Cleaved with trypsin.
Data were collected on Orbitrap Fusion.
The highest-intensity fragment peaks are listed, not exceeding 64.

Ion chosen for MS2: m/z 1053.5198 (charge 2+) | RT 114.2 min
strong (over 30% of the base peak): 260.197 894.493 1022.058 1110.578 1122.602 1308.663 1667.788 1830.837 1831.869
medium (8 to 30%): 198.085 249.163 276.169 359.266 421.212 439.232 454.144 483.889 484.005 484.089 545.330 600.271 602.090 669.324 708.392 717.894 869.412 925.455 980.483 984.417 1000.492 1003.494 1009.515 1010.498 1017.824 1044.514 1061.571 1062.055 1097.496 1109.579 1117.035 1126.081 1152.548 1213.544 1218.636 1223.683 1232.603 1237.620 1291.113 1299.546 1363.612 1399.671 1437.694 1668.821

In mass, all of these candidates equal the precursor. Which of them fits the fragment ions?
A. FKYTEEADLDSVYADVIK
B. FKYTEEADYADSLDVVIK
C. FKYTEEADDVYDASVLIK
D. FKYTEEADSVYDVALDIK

A = FKYTEEADLDSVYADVIK. b and y ions matched to peaks: 19 for A, 14 for B, 13 for C and 13 for D.

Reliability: 99%
Annotated peaks: 260.197 y2; 359.266 y3; 545.330 y5; 708.392 y6; 894.493 y8; 1009.515 y9; 1122.602 y10; 1237.620 y11; 1308.663 y12; 1437.694 y13; 1667.788 y15; 1830.837 y16; 276.169 b2; 439.232 b3; 669.324 b5; 869.412 b7; 984.417 b8; 1097.496 b9; 980.483 b17^2+; 1044.514 parent-H2O^2+